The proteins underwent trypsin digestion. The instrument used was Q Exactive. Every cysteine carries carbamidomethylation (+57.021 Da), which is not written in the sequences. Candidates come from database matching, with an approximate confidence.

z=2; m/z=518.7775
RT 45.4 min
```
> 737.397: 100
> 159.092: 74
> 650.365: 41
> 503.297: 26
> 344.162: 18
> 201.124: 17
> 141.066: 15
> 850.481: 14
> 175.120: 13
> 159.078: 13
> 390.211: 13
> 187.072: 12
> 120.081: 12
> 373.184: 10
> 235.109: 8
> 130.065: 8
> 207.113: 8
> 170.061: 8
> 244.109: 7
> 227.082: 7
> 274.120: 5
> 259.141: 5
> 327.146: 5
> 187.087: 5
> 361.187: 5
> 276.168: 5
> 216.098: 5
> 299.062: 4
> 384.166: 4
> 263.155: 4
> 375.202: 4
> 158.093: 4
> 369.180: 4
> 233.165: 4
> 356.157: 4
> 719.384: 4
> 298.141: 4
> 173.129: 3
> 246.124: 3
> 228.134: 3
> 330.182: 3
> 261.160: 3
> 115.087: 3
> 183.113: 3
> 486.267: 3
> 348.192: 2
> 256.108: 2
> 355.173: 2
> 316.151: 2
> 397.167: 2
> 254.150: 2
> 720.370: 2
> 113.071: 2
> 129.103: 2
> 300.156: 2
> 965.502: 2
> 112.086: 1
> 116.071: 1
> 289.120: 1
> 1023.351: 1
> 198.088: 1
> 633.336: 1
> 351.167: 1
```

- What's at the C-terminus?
  Arginine, i.e. R.

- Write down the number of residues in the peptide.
  The peptide is 9 residues long.

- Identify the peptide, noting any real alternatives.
  ADISFINTR
Match confidence: 99%

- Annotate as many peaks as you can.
  112.086 = R-NH3 immonium; 120.081 = F immonium; 158.093 = y1-NH3; 159.078 = a2; 173.129 = int(IS-CO); 175.120 = y1; 183.113 = int(IS-H2O); 187.072 = b2; 198.088 = int(NT-H2O); 201.124 = int(IS); 207.113 = int(SF-CO); 216.098 = int(NT); 228.134 = int(IN); 233.165 = int(FI-CO); 235.109 = int(SF); 259.141 = y2-NH3; 261.160 = int(FI); 276.168 = y2; 298.141 = int(DIS-H2O); 300.156 = b3; 316.151 = int(DIS); 330.182 = int(ISF-H2O); 348.192 = int(ISF); 369.180 = b4-H2O; 373.184 = y3-NH3; 375.202 = int(FIN); 390.211 = y3; 486.267 = y4-NH3; 503.297 = y4; 633.336 = y5-NH3; 650.365 = y5; 719.384 = y6-H2O; 720.370 = y6-NH3; 737.397 = y6; 850.481 = y7; 965.502 = y8

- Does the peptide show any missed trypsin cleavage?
  The peptide contains none.

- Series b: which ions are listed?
  b2 and b3.